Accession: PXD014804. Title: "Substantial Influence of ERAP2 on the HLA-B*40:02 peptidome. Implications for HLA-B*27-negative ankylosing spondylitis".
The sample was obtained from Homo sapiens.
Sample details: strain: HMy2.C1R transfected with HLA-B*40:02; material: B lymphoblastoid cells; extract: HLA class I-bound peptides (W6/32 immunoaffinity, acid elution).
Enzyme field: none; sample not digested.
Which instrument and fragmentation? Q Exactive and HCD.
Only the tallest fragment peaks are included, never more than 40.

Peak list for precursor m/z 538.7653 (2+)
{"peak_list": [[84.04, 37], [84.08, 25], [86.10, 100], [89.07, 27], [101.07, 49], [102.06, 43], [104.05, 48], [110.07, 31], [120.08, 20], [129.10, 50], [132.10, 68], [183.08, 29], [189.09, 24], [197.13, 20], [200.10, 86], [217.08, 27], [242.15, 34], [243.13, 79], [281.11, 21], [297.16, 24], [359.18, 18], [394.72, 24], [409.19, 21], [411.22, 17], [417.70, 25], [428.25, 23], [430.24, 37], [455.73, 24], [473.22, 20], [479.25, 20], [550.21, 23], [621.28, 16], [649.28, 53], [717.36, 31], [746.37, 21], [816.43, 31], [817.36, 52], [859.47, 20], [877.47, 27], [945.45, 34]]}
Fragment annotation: 84.04 = imm. Q-NH3; 86.10 = imm. L/I; 101.07 = imm. Q; 104.05 = imm. M; 132.10 = y1; 242.15 = y2-H2O; 243.13 = y2-NH3; 297.16 = internal PAQ; 409.19 = b7++; 411.22 = y4-NH3; 428.25 = y4; 473.22 = b8++; 550.21 = b4; 621.28 = a5; 649.28 = b5; 817.36 = b7
Proposed peptides: {"MDM[Oxidation]RVPAQL": "65%", "M[Oxidation]DMRVPAQL": "30%"}